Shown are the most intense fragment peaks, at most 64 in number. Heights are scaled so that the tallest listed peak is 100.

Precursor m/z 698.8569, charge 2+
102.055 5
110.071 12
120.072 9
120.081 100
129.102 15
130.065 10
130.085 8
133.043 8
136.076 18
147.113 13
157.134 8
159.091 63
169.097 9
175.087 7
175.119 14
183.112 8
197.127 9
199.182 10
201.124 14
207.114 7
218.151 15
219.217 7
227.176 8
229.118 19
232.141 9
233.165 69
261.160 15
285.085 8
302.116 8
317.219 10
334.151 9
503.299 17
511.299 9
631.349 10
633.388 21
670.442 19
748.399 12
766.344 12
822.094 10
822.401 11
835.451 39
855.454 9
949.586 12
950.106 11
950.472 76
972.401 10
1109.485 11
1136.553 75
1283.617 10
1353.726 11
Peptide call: LFWDGFQWVAK (0.99)
Molecular formula: C71H93N15O15; Theoretical neutral mass: 1395.6976 Da; Precursor error: +1.2 ppm; Matched intensity: 61%; Source protein: Splicing factor U2AF family SnRNP auxilary factor large subunit, RRM domain-containing protein (TGME49_319850, A0A125YLN8); Protein's organism: Toxoplasma gondii; Precursor neutral mass: 1395.699 Da
Interpreted peaks: 120.08: immonium F | 129.10: y1-H2O | 130.09: y1-NH3 | 147.11: y1 | 159.09: immonium W | 201.12: y2-NH3 | 218.15: y2 | 233.17: a2 | 261.16: b2 | 302.12: WD internal | 317.22: y3 | 503.30: y4 | 631.35: y5 | 835.45: y7 | 950.47: y8 | 1136.55: y9 | 1283.62: y10

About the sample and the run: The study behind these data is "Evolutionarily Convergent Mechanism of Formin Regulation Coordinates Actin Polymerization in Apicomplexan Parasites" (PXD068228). Species: Toxoplasma gondii ME49. Sample conditions: strain: ME49; extract: in-gel tryptic digest. enzyme=trypsin. MS instrument: Orbitrap Eclipse.